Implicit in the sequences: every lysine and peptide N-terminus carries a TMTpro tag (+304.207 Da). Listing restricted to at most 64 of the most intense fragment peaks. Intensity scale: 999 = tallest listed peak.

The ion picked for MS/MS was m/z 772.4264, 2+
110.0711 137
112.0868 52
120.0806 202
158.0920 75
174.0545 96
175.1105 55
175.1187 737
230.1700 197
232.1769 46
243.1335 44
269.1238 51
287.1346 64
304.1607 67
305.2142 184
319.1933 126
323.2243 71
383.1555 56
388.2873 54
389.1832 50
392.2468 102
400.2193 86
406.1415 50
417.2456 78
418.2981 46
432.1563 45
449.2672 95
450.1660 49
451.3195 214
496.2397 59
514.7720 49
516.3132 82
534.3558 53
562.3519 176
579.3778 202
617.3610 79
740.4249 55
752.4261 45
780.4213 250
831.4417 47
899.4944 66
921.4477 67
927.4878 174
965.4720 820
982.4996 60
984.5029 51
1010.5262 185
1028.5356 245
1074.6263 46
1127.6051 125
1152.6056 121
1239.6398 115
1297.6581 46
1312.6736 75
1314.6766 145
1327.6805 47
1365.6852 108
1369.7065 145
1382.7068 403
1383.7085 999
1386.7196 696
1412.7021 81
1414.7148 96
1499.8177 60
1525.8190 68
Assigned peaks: 175.1187 y1 +R, 304.1607 y2 +E, 417.2456 y3 +L, 516.3132 y4 +V, 617.3610 y5 +T, 982.4996 y7 +W(+31.99)F, 1152.6056 y9 +GL, 392.2468 b1 +S, 449.2672 b2 +G, 562.3519 b3 +L, 780.4213 b4 +W(+31.99), 927.4878 b5 +F, 1028.5356 b6 +T, 1127.6051 b7 +V, 158.0920 y1-NH3, 287.1346 y2-NH3, 400.2193 y3-NH3, 965.4720 y7-NH3, 1010.5262 b6-H2O, 534.3558 a3, 752.4261 a4, 899.4944 a5, 243.1335 internal LE, 389.1832 internal GLW(+31.99), 112.0868 imm(R-NH3), 120.0806 imm(F), 305.2142 intact tag
What it could be:
1. SGLW(+31.99)FTVLER (90%)
Mods: dioxidation on W4
Theoretical neutral mass: 1542.8367 Da
Matched intensity: 47%
Backbone bonds with an ion: 9 of 9
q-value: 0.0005
Neutral mass: 1542.838 Da

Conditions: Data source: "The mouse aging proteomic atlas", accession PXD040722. This sample is of Mus musculus origin. Conditions of this sample: strain: C57BL/6J; genotype: wild type; mixed in run: ages 6, 15, 24 and 30 months. Digestion enzyme: trypsin. The instrument in this experiment was Orbitrap Fusion Lumos.